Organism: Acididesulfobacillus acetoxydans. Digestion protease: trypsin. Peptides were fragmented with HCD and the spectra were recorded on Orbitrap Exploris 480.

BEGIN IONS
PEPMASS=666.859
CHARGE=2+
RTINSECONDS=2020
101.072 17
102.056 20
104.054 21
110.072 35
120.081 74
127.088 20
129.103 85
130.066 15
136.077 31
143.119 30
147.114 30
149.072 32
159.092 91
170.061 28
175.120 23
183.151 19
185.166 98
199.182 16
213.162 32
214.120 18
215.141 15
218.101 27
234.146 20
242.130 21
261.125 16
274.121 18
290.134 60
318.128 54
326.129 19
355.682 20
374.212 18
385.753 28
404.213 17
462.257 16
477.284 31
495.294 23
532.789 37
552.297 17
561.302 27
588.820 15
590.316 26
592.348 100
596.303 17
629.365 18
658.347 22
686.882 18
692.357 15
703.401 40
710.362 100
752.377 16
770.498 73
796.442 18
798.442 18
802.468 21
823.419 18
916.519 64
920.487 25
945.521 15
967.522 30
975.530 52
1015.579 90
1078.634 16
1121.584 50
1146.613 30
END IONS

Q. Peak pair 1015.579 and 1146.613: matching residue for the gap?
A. Observed 131.034, residue mass 131.040, matched to methionine (M).

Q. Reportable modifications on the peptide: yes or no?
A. No, nothing to report.

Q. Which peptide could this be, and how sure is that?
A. WMVNVLQEVSK
Est. probability: 0.99

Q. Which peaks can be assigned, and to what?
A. imm(Q) 101.072, imm(E) 102.056, imm(M) 104.054, y1-18 129.103, y1 147.114, imm(W) 159.092, y2 234.146, a2 290.134, b2 318.128, y4 462.257, y5 590.316, precursor-17^2 658.347, y6 703.401, y7 802.468, y8 916.519, y9 1015.579, y10 1146.613
Looks chimeric with: DNRPLNPLPYLIPPPGKP (3+), giving y5 495.294, y6 592.348, b6 710.362, y10 1078.634